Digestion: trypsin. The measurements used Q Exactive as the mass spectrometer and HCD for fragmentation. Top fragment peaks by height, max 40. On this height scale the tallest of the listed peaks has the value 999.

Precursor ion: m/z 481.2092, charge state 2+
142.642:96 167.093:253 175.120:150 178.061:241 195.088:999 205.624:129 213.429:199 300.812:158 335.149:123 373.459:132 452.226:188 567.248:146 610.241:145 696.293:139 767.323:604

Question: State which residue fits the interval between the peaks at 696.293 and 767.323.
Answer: Subtraction gives 71.030, which matches the residue mass of alanine (A) (71.037).

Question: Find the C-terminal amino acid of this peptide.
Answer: The residue is arginine (R).

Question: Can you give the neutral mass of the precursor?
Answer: 960.404 Da, i.e. (m/z − 1.00728) × 2.

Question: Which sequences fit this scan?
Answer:
1. GHAEDYNR, very strong, 99%

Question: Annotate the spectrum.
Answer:
195.09  b2
767.32  y6
167.09  a2
452.23  y3
175.12  y1
567.25  y4
696.29  y5